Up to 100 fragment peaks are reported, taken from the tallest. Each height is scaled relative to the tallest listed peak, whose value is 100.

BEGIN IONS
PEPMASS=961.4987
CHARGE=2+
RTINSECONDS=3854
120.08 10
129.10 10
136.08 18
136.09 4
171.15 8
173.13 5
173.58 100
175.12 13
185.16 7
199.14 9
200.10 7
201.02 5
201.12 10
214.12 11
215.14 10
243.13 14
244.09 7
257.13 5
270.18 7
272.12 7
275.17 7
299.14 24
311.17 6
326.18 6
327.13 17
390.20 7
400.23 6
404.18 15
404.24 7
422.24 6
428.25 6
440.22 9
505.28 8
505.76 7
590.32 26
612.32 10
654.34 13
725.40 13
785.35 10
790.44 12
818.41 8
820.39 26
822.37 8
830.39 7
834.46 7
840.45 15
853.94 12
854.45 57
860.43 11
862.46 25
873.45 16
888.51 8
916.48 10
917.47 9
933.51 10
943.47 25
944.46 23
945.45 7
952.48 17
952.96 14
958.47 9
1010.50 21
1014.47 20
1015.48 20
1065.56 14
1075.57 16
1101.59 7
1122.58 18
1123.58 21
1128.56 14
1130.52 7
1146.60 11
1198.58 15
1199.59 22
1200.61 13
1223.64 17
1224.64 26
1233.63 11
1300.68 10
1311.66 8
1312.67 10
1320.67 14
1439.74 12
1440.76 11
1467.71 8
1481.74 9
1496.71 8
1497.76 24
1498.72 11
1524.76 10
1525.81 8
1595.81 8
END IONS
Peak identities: 275.17 [y2+], 390.20 [y3+], 590.32 [y5+], 790.44 [y7+], 1075.57 [y10+], 1146.60 [y11+], 1320.67 [y13+], 1467.71 [y14+], 1524.76 [y15+], 199.14 [b2+], 270.18 [b3+], 1233.63 [b13+], 129.10 [y1-H2O+], 818.41 [y16-NH3++], 830.39 [b9-NH3+], 944.46 [b10-H2O+], 945.45 [b10-NH3+], 171.15 [a2+], 952.48 [parent-H2O++], 120.08 [F immonium]
Rank 1: VVAQGFSSAN[Deamidated]GITVSLDQK
Posterior probability: 0.95
Other candidates: none in contention
Mods: deamidation on N10
Chemical formula: C83H136N22O30
Share of listed intensity explained: 19%
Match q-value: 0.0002
Protein match: Serum paraoxonase/lactonase 3 (Pon3, Q62087)
Protein positions: 214-232
Precursor neutral mass: 1920.983 Da
Stretches of unproven order: N10-I12, S15-L16, Q18-K19

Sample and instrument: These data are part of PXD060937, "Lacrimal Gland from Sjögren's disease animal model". Species of origin: Mus musculus. Recorded for this sample: material: lacrimal gland; strain: NOR/LtJ (NOD-derived); health: Sjögren's disease model (dry eye); time: 38 weeks of age; extract: urea lysate, S-Trap tryptic digest. Peptides were produced with trypsin as the protease. These are HCD spectra acquired on Orbitrap Fusion ETD.